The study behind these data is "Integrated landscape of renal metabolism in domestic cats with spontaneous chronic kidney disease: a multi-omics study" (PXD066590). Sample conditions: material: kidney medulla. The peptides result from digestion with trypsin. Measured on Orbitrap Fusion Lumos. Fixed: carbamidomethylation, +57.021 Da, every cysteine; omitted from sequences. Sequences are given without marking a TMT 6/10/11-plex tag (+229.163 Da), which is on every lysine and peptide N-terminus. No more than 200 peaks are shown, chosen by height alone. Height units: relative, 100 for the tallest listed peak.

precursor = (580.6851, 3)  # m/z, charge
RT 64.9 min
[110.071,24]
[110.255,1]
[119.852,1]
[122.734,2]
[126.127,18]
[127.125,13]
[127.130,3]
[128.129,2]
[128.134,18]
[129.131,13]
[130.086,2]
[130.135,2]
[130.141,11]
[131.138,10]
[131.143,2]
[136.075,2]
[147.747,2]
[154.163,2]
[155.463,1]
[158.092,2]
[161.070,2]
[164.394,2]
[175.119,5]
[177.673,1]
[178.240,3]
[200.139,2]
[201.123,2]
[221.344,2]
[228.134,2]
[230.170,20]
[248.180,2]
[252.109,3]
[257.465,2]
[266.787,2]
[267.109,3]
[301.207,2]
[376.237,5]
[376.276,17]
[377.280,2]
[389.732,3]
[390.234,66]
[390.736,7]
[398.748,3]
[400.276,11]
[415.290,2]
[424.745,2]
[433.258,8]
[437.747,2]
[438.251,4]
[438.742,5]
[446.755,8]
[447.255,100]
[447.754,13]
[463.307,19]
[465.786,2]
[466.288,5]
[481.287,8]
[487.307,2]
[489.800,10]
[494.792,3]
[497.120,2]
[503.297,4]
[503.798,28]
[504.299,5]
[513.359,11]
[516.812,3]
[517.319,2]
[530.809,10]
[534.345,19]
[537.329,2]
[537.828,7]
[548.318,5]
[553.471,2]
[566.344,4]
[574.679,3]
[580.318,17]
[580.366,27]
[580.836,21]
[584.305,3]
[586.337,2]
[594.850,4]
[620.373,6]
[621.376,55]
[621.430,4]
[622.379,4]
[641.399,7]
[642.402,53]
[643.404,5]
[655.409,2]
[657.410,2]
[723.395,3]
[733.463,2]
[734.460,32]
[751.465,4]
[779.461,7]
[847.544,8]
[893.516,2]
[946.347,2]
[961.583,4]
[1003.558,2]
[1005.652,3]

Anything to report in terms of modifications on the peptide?
The answer is no.

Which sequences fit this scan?
AVIEHNLLSASK
Reliability: almost certain

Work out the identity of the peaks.
ion	m/z
imm. H	110.071
reporter	126.127
reporter	127.125
reporter	127.130
reporter	128.129
reporter	128.134
reporter	129.131
reporter	130.135
reporter	130.141
reporter	131.138
reporter	131.143
internal NL-CO	200.139
internal LS	201.123
internal NL	228.134
whole tag	230.170
internal HN	252.109
internal EH	267.109
b1	301.207
y1	376.276
y1 isotope	377.280
b5++	390.234
b5++ isotope	390.736
b2	400.276
b6-H2O++	438.251
b6-NH3++	438.742
b6++	447.255
b6++ isotope	447.754
y2	463.307
b7-H2O++	494.792
b7++	503.798
b7++ isotope	504.299
b3	513.359
y3	534.345
precursor-H2O+++	574.679
b9-H2O++	594.850
y4	621.376
y4 isotope	622.379
b4	642.402
b4 isotope	643.404
y5	734.460
a5	751.465
b5	779.461
y6	847.544
y7	961.583

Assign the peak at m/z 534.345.
At m/z 534.345: y3, corresponding to the last 3 residues (ASK), charge 1+.

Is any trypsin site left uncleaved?
No missed cleavages.